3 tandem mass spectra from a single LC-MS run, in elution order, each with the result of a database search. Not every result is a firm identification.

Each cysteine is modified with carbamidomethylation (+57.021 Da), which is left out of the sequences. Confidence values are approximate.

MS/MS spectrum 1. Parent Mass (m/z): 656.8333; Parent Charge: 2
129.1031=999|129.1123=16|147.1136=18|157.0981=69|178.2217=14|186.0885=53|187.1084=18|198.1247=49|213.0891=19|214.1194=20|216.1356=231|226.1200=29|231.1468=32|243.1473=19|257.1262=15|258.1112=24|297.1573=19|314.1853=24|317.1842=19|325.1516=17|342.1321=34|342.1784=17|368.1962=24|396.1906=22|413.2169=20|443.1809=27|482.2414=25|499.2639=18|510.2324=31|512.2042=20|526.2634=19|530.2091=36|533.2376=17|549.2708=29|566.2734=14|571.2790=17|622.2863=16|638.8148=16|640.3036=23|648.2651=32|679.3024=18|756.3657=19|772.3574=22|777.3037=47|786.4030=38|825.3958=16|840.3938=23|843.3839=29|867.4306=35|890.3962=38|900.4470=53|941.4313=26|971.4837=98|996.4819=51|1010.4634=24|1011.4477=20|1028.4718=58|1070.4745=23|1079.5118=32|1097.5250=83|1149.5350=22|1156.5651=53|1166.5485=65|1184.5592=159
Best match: GVGQANKPDETS[Dehydrated]K, probability 0.90
Residues whose order the peaks leave open: G1-V2, K7-D9
Peak labels:
129.1031 a(2)
147.1136 y(1)
157.0981 b(2)
186.0885 internal GQ
198.1247 y(2)-18
213.0891 internal PD
214.1194 b(3)
216.1356 y(2)
243.1473 internal NK
257.1262 internal GQA
314.1853 a(4)
317.1842 y(3)
325.1516 b(4)-17
342.1321 internal PDE
342.1784 b(4)
368.1962 b(8)-17(2+)
396.1906 b(5)-17
413.2169 b(5)
443.1809 internal PDET
510.2324 b(6)-17
512.2042 internal PDETS[Dehydrated]
549.2708 b(11)(2+)
786.4030 y(7)
867.4306 b(9)
900.4470 y(8)
971.4837 y(9)
996.4819 b(10)
1079.5118 b(11)-18
1097.5250 b(11)
1156.5651 y(11)
1166.5485 b(12)

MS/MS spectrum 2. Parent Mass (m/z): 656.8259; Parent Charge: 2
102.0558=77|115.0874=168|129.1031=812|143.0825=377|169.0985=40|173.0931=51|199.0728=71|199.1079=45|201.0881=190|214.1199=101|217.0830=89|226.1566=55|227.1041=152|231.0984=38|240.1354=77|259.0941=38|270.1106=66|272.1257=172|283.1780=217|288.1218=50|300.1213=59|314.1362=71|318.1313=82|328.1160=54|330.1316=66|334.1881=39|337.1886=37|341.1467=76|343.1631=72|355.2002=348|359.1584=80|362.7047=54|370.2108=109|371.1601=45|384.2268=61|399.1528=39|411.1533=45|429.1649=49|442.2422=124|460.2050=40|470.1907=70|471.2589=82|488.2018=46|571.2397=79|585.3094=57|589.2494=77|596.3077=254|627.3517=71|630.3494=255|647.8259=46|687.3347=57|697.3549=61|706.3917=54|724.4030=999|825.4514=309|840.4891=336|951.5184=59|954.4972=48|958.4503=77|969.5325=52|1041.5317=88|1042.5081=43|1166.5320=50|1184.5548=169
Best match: no reliable match

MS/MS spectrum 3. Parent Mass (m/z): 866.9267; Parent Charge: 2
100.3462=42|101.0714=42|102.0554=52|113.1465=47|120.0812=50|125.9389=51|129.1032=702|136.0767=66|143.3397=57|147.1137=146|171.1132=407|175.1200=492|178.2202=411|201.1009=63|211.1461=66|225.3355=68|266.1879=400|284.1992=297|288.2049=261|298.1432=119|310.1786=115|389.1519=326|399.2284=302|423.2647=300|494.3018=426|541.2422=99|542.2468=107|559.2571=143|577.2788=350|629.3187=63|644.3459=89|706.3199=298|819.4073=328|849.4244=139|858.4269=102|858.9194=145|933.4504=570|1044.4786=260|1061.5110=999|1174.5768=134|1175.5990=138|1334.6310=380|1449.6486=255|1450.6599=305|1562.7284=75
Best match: [Acetyl]-KLDCIQNLECEIR, probability 0.90
Residues whose order the peaks leave open: C10-E11
Peak labels:
101.0714 imm(Q)
102.0554 imm(E)
171.1132 b(1)
175.1200 y(1)
266.1879 b(2)-18
284.1992 b(2)
288.2049 y(2)
389.1519 internal LDC
399.2284 b(3)
541.2422 b(4)-18
559.2571 b(4)
577.2788 y(4)
706.3199 y(5)
819.4073 y(6)
933.4504 y(7)
1044.4786 y(8)-17
1061.5110 y(8)
1174.5768 y(9)
1175.5990 y(9)+i
1334.6310 y(10)
1449.6486 y(11)
1450.6599 y(11)+i
1562.7284 y(12)

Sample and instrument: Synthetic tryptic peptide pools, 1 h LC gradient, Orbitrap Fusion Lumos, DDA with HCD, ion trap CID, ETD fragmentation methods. Sample conditions: run type: standard; material: synthetic tryptic peptide pool. MS/MS fragmentation: HCD. These are synthetic peptides, not a digest.